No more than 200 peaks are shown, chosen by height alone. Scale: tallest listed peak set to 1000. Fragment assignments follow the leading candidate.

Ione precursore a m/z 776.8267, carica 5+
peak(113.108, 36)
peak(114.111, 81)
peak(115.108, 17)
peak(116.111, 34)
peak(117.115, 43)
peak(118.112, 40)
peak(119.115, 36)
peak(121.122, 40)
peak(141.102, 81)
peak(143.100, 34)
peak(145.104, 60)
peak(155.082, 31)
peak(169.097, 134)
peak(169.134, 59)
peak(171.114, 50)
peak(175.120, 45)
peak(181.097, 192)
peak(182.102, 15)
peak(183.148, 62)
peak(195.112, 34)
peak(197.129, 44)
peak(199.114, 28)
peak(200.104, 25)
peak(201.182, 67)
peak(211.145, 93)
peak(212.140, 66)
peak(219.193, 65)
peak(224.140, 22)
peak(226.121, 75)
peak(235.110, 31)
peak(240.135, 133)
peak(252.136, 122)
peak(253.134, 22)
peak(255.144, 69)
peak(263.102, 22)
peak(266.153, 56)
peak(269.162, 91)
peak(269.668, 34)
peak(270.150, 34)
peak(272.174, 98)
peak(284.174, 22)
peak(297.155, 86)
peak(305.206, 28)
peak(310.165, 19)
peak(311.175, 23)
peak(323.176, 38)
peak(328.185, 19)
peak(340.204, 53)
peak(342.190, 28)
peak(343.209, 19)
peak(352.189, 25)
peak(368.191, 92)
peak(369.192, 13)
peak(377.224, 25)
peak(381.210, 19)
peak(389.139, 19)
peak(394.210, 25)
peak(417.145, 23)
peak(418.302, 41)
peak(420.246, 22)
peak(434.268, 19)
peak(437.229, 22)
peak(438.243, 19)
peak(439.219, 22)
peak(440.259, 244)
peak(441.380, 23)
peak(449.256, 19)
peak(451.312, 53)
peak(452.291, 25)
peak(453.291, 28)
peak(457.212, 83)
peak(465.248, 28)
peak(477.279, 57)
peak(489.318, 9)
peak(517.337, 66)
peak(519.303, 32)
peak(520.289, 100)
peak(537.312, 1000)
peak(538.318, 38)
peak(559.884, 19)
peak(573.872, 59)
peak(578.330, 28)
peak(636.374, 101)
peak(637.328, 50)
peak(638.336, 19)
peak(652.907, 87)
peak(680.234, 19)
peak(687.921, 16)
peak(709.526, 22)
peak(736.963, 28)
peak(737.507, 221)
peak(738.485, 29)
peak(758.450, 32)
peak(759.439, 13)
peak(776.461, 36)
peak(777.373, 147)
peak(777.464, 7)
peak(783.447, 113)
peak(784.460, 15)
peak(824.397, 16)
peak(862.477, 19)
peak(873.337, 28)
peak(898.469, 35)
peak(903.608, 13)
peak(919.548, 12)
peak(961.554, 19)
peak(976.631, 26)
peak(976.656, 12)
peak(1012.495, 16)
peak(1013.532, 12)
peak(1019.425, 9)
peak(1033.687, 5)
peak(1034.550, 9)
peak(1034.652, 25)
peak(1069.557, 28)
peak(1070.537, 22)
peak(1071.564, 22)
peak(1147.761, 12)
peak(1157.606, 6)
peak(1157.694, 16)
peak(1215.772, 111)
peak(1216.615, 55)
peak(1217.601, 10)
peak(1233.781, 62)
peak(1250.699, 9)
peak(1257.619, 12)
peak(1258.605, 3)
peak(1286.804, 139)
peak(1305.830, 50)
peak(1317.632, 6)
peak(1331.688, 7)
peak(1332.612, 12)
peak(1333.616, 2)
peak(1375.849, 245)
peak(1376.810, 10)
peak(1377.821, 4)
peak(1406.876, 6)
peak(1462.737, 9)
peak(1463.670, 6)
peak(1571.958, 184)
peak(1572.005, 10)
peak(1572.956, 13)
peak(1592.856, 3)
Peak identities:
| m/z | ion |
|---|---|
| 175.120 | y1 +R |
| 272.174 | y2 +P |
| 343.209 | y3 +A |
| 440.259 | y4 +P |
| 537.312 | y5 +P |
| 269.162 | y5(2+) |
| 636.374 | y6 +V |
| 783.447 | y7 +F |
| 898.469 | y8 +D |
| 1069.557 | y10 +GN |
| 1216.615 | y11 +F |
| 737.507 | b1 +(+304.21)-K(+304.21) |
| 976.631 | b4 +PAA |
| 517.337 | b5(2+) +G |
| 573.872 | b6(2+) +L |
| 1233.781 | b7 +S |
| 652.907 | b8(2+) +A |
| 1375.849 | b9 +A |
| 736.963 | b10(2+) +P |
| 1571.958 | b11 +V |
| 255.144 | y2-NH3 |
| 520.289 | y5-NH3 |
| 1215.772 | b7-H2O |
| 1286.804 | b8-H2O |
| 709.526 | a1 |
| 141.102 | int(PA-CO) |
| 169.097 | int(PA) |
| 169.134 | int(PV-CO) |
| 171.114 | int(GL) |
| 183.148 | int(PL-CO) |
| 195.112 | int(PP) |
| 197.129 | int(PV) |
| 200.104 | int(AAG) |
| 211.145 | int(PL) |
| 240.135 | int(PAA) |
| 263.102 | int(DF) |
| 297.155 | int(PAAG) |
| 368.191 | int(PAAGA) |
| 457.212 | int(PLMD) |
| 465.248 | int(PAAGAP) |
| 113.108 | reporter ion |
| 114.111 | reporter ion |
| 115.108 | reporter ion |
| 116.111 | reporter ion |
| 117.115 | reporter ion |
| 118.112 | reporter ion |
| 119.115 | reporter ion |
| 121.122 | reporter ion |
| 369.192 | int(PAAGA) isotope |
| 538.318 | y5 isotope |
| 1572.956 | b11 isotope |
Peptide candidates: {"(+304.21)-K(+304.21)PAAGLSAAPVPTAPAAGAPLMDFGNDFVPPAPR": "99%"}
PTMs: an iTRAQ 8-plex tag on the N-terminus and an iTRAQ 8-plex tag on K1
Monoisotopic mass: 3879.0967 Da
Mass error: +0.1 ppm
Explained intensity: 64%
Cleavages seen: 19 of 33
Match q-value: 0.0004
Protein match: Reticulon-4 (RTN4, Q9NQC3)
Protein positions: 58-91
Residues the ladder does not order: P2-A4, P12-D23, G25-N26

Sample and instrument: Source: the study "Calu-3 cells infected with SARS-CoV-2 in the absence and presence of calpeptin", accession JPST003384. The material is from Homo sapiens. Sample details: strain: Calu-3; material: cells. Digestion was done with trypsin. Recorded on TripleTOF 5600.